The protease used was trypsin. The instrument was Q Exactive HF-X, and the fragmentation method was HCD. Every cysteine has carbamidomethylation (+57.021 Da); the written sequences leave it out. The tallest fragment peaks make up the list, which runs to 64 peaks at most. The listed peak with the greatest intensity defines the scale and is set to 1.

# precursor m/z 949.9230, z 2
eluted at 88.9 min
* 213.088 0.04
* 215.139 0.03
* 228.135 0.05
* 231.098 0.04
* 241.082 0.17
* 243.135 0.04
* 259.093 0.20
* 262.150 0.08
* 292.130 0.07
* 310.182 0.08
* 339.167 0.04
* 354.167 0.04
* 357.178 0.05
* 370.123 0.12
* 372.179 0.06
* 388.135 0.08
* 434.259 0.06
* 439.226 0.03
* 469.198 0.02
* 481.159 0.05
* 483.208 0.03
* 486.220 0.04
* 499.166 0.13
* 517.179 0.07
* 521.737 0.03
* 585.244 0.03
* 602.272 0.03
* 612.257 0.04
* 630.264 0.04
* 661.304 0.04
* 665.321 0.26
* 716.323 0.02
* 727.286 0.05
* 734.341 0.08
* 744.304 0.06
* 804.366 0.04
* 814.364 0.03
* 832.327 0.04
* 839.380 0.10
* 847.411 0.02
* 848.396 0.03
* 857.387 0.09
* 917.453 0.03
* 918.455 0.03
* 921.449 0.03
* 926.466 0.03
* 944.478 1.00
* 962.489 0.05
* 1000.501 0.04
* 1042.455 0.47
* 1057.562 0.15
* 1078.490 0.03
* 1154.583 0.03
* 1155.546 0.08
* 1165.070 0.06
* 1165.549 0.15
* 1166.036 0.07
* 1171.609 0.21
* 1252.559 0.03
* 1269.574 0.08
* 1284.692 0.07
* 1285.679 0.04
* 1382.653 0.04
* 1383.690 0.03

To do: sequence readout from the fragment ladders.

Since the precursor at m/z 949.9230 has charge 2+, its neutral mass is 1897.831 Da.

y ions in order from the C-terminus, measured from water plus a proton (19.018):
y2 310.182: +291.164 = a mass that would fit K + Y
y3 439.226: +129.044 = E
y5 665.321: +226.095 = a mass that would fit E + P
y6 832.327: +167.006 = S(+79.97)
y8 1042.455: +210.128 = a mass that would fit L/I + P
y9 1155.546: +113.091 = L/I
y10 1269.574: +114.028 = N
y11 1382.653: +113.079 = L/I
Final y -> MH+: 516.19 = a stretch that the mass alone does not identify

The b ions, taken from the N-terminus, build up from a proton (1.007):
b2 259.093: +258.086 = perhaps E + E
b3 388.135: +129.042 = E
b4 517.179: +129.044 = E
b5 630.264: +113.085 = L/I
b6 744.304: +114.040 = N
b7 857.387: +113.083 = L/I

Together the steps give <258.086>EELNL<210.128>S(ph)<226.095>E<291.164>, with each open stretch written as its mass. Leu and Ile weigh the same, so both are written L.

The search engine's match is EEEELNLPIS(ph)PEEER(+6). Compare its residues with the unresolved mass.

258.086 = EE (calculated 258.085)
210.128 = PI (calculated 210.137)
226.095 = PE (calculated 226.095)
291.164 = ER(+6) (calculated 291.164)
Calculated mass 1897.829 Da; observed 1897.831 Da.

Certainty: 99%
What each peak is:
y2 +ER(+6): 310.182
y3 +E: 439.226
y5 +PE: 665.321
y6 +S(ph): 832.327
y8 +PI: 1042.455
y8^2: 521.737
y9 +L: 1155.546
y10 +N: 1269.574
y11 +L: 1382.653
b2 +EE: 259.093
b3 +E: 388.135
b4 +E: 517.179
b5 +L: 630.264
b6 +N: 744.304
b7 +L: 857.387
y6-98: 734.341
y8-98: 944.478
y9-98: 1057.562
y10-98: 1171.609
y10-17: 1252.559
y11-98: 1284.692
b2-18: 241.082
b3-18: 370.123
b4-18: 499.166
b5-18: 612.257
b6-17: 727.286
b7-18: 839.380
a2: 231.098
a5: 602.272
int EL-28: 215.139
int LN: 228.135
int EL: 243.135
int ELN-18: 339.167
int EEL-18: 354.167
int ELN: 357.178
int EEL: 372.179
int EELN: 486.220